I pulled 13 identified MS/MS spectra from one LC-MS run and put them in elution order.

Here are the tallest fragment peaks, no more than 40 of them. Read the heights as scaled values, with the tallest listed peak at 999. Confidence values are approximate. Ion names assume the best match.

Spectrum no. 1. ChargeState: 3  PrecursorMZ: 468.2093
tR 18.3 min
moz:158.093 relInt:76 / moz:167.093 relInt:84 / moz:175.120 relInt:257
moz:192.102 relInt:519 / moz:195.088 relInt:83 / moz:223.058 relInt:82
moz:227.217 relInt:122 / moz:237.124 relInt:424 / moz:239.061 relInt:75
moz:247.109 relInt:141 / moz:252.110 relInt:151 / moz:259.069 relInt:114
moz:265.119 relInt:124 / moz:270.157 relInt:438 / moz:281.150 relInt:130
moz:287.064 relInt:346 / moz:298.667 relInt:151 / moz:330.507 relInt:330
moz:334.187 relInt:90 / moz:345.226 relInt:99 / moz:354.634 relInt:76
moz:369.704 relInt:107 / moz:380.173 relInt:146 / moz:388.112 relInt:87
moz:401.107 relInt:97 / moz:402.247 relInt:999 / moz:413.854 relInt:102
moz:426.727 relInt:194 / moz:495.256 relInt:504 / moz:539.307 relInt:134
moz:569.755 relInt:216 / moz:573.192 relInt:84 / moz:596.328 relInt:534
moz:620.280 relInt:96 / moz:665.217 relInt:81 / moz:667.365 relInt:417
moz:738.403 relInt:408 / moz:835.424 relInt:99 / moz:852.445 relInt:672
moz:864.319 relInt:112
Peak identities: {"y1": 175.120, "y3": 345.226, "y4": 402.247, "y5": 539.307, "y5++": 270.157, "y6": 596.328, "y6++": 298.667, "y7": 667.365, "y7++": 334.187, "y8": 738.403, "y8++": 369.704, "y9": 852.445, "y9++": 426.727, "y10++": 495.256, "y10+++": 330.507, "y11++": 569.755, "y11+++": 380.173, "y12++": 620.280, "y12+++": 413.854, "b2": 265.119, "b5": 665.217, "b8": 864.319, "y1-NH3": 158.093, "y9-NH3": 835.424, "b2-H2O": 247.109, "a2": 237.124, "GH-CO internal": 167.093, "GH internal": 195.088, "HN internal": 252.110, "C[+45.9877]H-CO internal": 259.069, "C[+45.9877]H internal": 287.064, "TC[+45.9877]H internal": 388.112, "C[+45.9877]HN internal": 401.107}
Top candidate: YTC[+45.9877]HNAAGHGAVR - probable, 90%
Neutral mass: 1401.606 Da

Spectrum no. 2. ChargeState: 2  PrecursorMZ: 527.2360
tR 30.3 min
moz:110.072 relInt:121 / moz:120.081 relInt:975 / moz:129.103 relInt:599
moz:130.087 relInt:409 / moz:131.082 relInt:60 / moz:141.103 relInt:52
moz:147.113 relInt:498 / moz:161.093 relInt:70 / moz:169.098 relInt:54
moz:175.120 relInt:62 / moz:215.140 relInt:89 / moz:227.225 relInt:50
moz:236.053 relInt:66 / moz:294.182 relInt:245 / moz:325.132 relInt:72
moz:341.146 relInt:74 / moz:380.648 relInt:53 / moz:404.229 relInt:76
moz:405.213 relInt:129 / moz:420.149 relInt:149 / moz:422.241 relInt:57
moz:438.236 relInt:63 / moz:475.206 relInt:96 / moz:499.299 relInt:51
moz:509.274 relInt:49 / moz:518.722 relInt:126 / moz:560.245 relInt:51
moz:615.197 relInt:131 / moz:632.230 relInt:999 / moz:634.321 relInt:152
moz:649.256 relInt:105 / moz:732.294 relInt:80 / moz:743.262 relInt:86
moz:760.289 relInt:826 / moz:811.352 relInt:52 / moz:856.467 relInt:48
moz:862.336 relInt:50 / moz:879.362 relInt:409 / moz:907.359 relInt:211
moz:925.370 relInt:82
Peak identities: {"y1": 147.113, "y2": 294.182, "y3": 422.241, "y5": 634.321, "b3": 420.149, "b5": 632.230, "b6": 760.289, "b6++": 380.648, "b7": 907.359, "y1-H2O": 129.103, "y1-NH3": 130.087, "y3-H2O": 404.229, "y3-NH3": 405.213, "b5-NH3": 615.197, "b6-NH3": 743.262, "a2": 236.053, "a6": 732.294, "a7": 879.362, "prec-NH3++": 518.722, "PDQ internal": 341.146, "imm(F)": 120.081}
Top candidate: NC[+45.9877]RPDQFK - probable, 90%
Neutral mass: 1052.457 Da

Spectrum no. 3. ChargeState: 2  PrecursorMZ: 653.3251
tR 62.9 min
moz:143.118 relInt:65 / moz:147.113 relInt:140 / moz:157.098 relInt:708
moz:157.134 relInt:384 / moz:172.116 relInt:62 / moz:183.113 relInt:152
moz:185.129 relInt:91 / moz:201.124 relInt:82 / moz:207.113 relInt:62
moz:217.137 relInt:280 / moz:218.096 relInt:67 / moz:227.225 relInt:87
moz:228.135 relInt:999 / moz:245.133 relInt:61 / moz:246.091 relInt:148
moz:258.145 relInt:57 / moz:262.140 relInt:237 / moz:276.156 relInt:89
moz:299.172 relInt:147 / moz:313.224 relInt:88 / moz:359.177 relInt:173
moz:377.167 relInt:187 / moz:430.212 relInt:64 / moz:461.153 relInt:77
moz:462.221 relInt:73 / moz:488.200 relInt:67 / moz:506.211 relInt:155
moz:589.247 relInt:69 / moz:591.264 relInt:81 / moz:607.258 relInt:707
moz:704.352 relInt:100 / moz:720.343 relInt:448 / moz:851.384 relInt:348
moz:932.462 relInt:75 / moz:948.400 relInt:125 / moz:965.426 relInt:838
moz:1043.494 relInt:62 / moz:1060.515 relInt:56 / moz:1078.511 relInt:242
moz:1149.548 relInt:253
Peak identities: {"y1": 147.113, "y2": 262.140, "y3": 377.167, "y4": 506.211, "y5": 607.258, "y6": 720.343, "y7": 851.384, "y8": 965.426, "y9": 1078.511, "y10": 1149.548, "b2": 157.098, "b3": 228.135, "y4-H2O": 488.200, "y5-H2O": 589.247, "y8-NH3": 948.400, "AI-CO internal": 157.134, "AI internal": 185.129, "MI-CO internal": 217.137, "NM-CO internal": 218.096, "MI internal": 245.133, "NM internal": 246.091, "AIN internal": 299.172, "INM internal": 359.177, "AINM internal": 430.212, "TEDD internal": 461.153}
Top candidate: GVAINMITEDDK - secure, 99%
Matched intensity: 85%; Neutral mass: 1304.636 Da; Order taken from the database: G1-V2

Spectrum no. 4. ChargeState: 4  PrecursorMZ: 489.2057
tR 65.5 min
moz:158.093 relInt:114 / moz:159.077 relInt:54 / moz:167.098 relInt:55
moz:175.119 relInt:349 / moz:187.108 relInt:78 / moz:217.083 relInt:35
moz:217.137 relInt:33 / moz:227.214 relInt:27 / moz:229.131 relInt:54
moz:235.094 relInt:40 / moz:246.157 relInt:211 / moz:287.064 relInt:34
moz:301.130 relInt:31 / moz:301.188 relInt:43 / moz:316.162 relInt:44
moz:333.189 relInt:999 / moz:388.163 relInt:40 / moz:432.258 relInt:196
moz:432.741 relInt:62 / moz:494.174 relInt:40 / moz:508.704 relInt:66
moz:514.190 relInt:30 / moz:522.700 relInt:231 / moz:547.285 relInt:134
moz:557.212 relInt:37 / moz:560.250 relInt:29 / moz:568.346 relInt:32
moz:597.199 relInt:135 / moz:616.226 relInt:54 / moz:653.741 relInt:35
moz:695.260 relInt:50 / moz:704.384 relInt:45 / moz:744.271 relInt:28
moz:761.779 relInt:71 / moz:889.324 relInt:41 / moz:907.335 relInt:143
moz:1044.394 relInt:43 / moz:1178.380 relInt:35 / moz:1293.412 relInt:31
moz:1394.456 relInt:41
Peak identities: {"y1": 175.119, "y2": 246.157, "y3": 333.189, "y3++": 167.098, "y4": 432.258, "y5": 547.285, "b4": 494.174, "b6": 744.271, "b7": 907.335, "b8": 1044.394, "b8++": 522.700, "b9++": 597.199, "b10++": 653.741, "b12++": 761.779, "y1-NH3": 158.093, "y2-NH3": 229.131, "y3-NH3": 316.162, "b7-H2O": 889.324, "b8-NH3++": 514.190, "b11-H2O++": 695.260, "SA internal": 159.077, "VS internal": 187.108, "TD internal": 217.083, "HC[+45.9877] internal": 287.064, "YH internal": 301.130, "SYH internal": 388.163}
Top candidate: KTDC[+45.9877]YSYHC[+45.9877]LTDVSAR - probable, 90%
Neutral mass: 1952.794 Da

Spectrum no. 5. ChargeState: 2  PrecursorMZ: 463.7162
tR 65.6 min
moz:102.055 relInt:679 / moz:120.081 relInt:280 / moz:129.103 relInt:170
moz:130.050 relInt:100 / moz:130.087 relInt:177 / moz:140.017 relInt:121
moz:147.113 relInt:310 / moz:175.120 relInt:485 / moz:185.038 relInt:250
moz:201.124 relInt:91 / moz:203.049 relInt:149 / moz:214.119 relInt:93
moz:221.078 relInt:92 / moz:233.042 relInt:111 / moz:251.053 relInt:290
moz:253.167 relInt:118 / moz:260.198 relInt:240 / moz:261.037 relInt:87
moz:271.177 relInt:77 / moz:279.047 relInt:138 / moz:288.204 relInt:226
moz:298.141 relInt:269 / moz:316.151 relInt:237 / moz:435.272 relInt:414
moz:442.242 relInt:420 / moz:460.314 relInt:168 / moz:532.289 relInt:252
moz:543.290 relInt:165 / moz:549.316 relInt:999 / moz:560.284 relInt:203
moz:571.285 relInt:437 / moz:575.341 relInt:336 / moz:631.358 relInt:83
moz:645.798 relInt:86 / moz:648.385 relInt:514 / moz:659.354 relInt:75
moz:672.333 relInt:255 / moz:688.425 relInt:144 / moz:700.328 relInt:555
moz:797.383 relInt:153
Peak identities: {"y1": 175.120, "y2": 288.204, "y3": 435.272, "y4": 549.316, "y5": 648.385, "y6": 797.383, "b2": 279.047, "y2-NH3": 271.177, "y4-NH3": 532.289, "y5-NH3": 631.358, "b2-H2O": 261.037, "a1": 102.055, "a2": 251.053, "VN internal": 214.119, "imm(F)": 120.081}
Top candidate: EC[+45.9877]VNFIR - probable, 90%
Neutral mass: 925.418 Da

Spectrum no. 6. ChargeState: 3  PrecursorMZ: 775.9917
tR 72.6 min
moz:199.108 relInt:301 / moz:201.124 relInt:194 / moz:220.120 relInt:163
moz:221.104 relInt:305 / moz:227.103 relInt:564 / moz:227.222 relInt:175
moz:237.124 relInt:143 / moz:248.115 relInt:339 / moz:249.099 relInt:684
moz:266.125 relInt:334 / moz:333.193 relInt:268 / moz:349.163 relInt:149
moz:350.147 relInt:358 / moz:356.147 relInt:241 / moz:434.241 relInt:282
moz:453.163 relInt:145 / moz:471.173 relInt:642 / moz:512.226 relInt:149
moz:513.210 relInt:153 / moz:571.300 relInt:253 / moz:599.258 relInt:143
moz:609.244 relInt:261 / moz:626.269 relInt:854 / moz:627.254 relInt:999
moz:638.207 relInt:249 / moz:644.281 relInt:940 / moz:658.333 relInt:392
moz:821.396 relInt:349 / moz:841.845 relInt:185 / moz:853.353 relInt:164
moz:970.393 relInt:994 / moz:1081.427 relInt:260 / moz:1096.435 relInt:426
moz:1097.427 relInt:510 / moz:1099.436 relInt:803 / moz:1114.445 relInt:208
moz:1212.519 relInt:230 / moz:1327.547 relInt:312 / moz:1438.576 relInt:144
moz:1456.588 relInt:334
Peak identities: {"y2": 333.193, "y3": 434.241, "y4": 571.300, "y5": 658.333, "y6": 821.396, "y7": 970.393, "y8": 1099.436, "y9": 1212.519, "y10": 1327.547, "y11": 1456.588, "y13++": 841.845, "b2": 266.125, "b5": 644.281, "b9": 1114.445, "y8-H2O": 1081.427, "y11-H2O": 1438.576, "b2-H2O": 248.115, "b2-NH3": 249.099, "b3-H2O": 349.163, "b3-NH3": 350.147, "b4-H2O": 512.226, "b4-NH3": 513.210, "b5-H2O": 626.269, "b5-NH3": 627.254, "b7-NH3": 853.353, "b9-H2O": 1096.435, "b9-NH3": 1097.427, "PE-CO internal": 199.108, "PE internal": 227.103, "PEE internal": 356.147, "PEED internal": 471.173}
Top candidate: QHTYNPEEDLEC[+45.9877]YSHTWK - probable, 90%
Neutral mass: 2324.953 Da

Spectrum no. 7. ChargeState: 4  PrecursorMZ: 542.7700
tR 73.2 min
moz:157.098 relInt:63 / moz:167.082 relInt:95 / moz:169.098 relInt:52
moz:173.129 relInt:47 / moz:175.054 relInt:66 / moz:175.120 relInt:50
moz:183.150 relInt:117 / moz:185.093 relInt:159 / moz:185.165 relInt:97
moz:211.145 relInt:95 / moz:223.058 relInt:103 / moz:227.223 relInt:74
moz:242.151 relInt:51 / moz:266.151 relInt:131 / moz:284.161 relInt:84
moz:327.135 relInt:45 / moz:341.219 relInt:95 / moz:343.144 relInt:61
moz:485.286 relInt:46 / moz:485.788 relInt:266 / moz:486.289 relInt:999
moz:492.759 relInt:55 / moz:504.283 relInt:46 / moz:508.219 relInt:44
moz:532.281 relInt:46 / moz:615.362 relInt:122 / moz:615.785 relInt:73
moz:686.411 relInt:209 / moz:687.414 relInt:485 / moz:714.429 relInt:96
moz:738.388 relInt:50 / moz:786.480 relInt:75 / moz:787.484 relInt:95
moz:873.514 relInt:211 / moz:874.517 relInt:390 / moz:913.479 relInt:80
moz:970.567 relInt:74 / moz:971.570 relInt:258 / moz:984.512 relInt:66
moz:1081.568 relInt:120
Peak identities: {"y8": 913.479, "y9": 984.512, "y9++": 492.759, "y10": 1081.568, "y11++": 615.785, "b3": 341.219, "b4": 504.283, "b6": 738.388, "y10-H2O++": 532.281, "a2": 185.165}
Top candidate: VLQYYAVTC[+45.9877]PASDHVQTVK - probable, 90%
Neutral mass: 2167.051 Da

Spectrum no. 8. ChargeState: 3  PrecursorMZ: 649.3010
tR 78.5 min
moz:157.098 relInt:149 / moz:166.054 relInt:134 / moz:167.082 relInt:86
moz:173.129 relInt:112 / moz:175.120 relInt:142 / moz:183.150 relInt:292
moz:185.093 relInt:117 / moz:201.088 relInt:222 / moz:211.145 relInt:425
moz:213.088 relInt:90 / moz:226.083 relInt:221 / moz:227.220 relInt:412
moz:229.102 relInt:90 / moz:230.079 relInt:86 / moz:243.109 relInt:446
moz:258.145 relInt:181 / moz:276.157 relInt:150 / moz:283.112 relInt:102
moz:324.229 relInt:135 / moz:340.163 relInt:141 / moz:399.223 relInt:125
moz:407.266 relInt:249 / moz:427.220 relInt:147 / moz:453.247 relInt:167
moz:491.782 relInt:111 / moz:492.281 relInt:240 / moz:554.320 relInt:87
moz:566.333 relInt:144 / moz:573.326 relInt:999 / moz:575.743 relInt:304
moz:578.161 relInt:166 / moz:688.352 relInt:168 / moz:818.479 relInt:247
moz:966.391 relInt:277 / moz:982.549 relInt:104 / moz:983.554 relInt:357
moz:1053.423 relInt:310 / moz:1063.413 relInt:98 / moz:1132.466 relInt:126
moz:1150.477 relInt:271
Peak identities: {"y2": 276.157, "y5": 573.326, "y6": 688.352, "y8": 966.391, "y9": 1053.423, "y10": 1150.477, "y10++": 575.743, "b2": 243.109, "b3": 340.163, "b4": 453.247, "b5": 566.333, "y2-H2O": 258.145, "y10-H2O": 1132.466, "b2-NH3": 226.083, "PS-CO internal": 157.098, "PS-H2O internal": 167.082, "PL-CO internal": 183.150, "PS internal": 185.093, "PL internal": 211.145, "DP internal": 213.088, "PLI internal": 324.229, "PSLE internal": 427.220, "PLITE internal": 554.320, "PSC[+45.9877]ED internal": 578.161}
Top candidate: NQPLITEPSC[+45.9877]EDPSLEK - probable, 90%
Neutral mass: 1944.881 Da

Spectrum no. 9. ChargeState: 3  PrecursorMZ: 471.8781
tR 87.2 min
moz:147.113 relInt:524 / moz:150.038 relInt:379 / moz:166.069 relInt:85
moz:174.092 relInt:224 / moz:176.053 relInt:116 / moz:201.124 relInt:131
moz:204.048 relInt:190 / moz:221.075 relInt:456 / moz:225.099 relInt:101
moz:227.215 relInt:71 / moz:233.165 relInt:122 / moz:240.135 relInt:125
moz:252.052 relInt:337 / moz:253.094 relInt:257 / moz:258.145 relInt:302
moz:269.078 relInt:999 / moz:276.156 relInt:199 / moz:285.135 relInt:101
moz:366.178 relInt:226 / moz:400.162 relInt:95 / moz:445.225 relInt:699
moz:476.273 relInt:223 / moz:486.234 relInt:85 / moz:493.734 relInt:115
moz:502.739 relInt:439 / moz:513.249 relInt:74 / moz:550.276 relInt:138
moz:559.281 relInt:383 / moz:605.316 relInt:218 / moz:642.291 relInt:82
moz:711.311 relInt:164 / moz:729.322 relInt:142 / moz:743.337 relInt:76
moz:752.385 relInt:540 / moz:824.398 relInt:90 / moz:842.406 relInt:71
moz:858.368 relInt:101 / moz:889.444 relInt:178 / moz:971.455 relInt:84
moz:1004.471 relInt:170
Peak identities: {"y1": 147.113, "y2": 276.156, "y4": 476.273, "y5": 605.316, "y6": 752.385, "y7": 889.444, "y7++": 445.225, "y8": 1004.471, "y8++": 502.739, "y9++": 559.281, "y2-H2O": 258.145, "y8-H2O++": 493.734, "y9-H2O++": 550.276, "a2": 269.078, "SL internal": 201.124, "DH-CO internal": 225.099, "DH internal": 253.094, "HF internal": 285.135, "LDH internal": 366.178, "DHF internal": 400.162, "FLDH internal": 513.249}
Top candidate: C[+45.9877]FLDHFESLEK - probable, 90%
Neutral mass: 1412.612 Da

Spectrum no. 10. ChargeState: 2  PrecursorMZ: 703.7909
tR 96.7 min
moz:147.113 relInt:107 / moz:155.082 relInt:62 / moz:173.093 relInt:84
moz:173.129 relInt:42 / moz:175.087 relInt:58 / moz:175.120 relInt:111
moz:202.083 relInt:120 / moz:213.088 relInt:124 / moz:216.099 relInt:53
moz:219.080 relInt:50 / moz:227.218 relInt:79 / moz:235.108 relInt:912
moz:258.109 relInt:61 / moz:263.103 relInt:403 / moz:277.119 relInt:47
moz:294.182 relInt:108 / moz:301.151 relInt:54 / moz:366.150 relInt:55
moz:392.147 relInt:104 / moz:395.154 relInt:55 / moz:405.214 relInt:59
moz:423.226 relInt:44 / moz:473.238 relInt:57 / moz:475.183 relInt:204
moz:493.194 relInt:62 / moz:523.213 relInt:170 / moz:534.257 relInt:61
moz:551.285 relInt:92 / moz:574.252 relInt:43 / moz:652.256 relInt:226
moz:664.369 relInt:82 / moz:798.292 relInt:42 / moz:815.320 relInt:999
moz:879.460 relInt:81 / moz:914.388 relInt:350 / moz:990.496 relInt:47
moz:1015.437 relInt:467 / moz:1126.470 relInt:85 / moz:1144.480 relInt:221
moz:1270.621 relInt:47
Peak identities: {"y1": 175.120, "y3": 395.154, "y4": 523.213, "y5": 652.256, "y6": 815.320, "y7": 914.388, "y8": 1015.437, "y9": 1144.480, "b2": 263.103, "b3": 392.147, "b4": 493.194, "y6-NH3": 798.292, "y9-H2O": 1126.470, "b4-H2O": 475.183, "b5-H2O": 574.252, "a2": 235.108, "EQ internal": 258.109, "FE internal": 277.119}
Top candidate: DFETVYEQC[+45.9877]AR - probable, 90%
Neutral mass: 1405.567 Da
Likely co-fragmented peptide: ATSNVFAM[Oxidation]FDQSQIQEFK, 3+, precursor 703.00. Ions: y1 147.113, b2 173.093, y2 294.182, y3 423.226, b5 473.238, y4 551.285, y5 664.369, y7 879.460

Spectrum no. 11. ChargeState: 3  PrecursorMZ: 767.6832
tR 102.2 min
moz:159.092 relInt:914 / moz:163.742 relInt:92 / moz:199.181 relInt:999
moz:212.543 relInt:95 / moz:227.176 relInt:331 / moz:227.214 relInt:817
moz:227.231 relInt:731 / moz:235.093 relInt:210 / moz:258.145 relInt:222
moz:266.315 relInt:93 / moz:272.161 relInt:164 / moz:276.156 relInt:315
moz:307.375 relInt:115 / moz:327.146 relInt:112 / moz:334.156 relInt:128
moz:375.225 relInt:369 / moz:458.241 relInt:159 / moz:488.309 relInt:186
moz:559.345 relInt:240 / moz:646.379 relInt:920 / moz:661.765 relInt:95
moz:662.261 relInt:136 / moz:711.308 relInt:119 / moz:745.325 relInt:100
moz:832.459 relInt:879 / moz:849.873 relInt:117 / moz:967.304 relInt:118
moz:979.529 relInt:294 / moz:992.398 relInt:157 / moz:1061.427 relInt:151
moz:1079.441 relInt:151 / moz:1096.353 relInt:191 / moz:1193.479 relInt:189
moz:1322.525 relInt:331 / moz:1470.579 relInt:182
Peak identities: {"y2": 276.156, "y3": 375.225, "y4": 488.309, "y5": 559.345, "y6": 646.379, "y7": 832.459, "y8": 979.529, "b2": 227.176, "b8": 992.398, "b9": 1079.441, "b10": 1193.479, "b11": 1322.525, "b11++": 661.765, "y2-H2O": 258.145, "b6-H2O": 745.325, "b9-H2O": 1061.427, "a2": 199.181, "SAL internal": 272.161, "FW internal": 334.156, "WSAL internal": 458.241, "imm(W)": 159.092}
Top candidate: LIYC[+45.9877]HSNDSNEFWSALVEK - probable, 90%
Neutral mass: 2300.028 Da

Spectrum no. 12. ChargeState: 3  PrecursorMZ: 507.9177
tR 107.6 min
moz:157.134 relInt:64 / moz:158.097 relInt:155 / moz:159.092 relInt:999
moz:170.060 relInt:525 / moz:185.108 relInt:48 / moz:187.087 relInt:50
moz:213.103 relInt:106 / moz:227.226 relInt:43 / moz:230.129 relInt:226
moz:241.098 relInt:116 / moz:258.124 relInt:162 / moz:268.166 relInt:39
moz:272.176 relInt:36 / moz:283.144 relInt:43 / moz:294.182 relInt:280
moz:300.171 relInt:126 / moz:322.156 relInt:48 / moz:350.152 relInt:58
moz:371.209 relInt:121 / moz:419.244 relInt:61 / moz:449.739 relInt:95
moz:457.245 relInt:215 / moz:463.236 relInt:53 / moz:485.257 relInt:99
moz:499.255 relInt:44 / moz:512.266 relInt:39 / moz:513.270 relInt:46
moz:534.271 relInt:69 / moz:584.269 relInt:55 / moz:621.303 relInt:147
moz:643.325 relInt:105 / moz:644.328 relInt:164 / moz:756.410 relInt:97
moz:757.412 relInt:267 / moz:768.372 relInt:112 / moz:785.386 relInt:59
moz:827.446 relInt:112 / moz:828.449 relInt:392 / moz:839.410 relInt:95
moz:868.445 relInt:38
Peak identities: {"y3": 419.244, "y4": 534.271, "y5": 621.303, "y6": 768.372, "y7": 839.410, "b6": 584.269}
Top candidate: SNDPVAVAFSDMLR - probable, 90%
Matched intensity: 10%; Neutral mass: 1520.731 Da; Order taken from the database: S1-A6, M12-R14
Likely co-fragmented peptide: WALWYFK, 2+, precursor 507.27. Ions: b2 258.124, y2 294.182, b3 371.209, y3 457.245, y4 643.325, y5 756.410, y6 827.446

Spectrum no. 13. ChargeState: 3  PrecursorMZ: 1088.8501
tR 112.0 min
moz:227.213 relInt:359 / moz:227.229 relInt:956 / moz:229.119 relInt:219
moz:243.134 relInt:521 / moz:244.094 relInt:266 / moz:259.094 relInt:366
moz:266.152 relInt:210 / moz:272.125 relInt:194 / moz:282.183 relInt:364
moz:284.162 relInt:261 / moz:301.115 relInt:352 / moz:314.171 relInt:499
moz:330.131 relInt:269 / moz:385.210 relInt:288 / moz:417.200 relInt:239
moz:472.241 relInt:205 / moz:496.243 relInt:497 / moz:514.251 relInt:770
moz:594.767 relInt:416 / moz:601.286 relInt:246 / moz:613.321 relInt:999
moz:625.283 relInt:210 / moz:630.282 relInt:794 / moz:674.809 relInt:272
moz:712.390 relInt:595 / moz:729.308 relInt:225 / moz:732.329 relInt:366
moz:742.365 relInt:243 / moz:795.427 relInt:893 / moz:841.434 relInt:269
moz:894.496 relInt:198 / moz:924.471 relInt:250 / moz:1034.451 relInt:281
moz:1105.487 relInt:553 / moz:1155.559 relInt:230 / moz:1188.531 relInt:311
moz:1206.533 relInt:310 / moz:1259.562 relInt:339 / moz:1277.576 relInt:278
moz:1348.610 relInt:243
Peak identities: {"b2": 243.134, "b3": 314.171, "b4": 385.210, "b5": 472.241, "b6": 601.286, "b7": 732.329, "b10": 1034.451, "b11": 1105.487, "b12": 1206.533, "b13": 1277.576, "b14": 1348.610, "b12-H2O": 1188.531, "b13-H2O": 1259.562, "PVS-H2O internal": 266.152, "EAA internal": 272.125, "PVS internal": 284.162, "GNE internal": 301.115, "AEE internal": 330.131, "VSTE internal": 417.200, "PVSTE internal": 514.251, "PVSTEV internal": 613.321}
Top candidate: LEAASEMTSNATAAEEVGNEIEPVSTEVVTVS - probable, 90%
Matched intensity: 50%; Neutral mass: 3263.528 Da; Order taken from the database: L1-E2, T8-N10, E15-S32

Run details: The specimen is from Danio rerio. Protease used: trypsin. Fragmentation technique: HCD.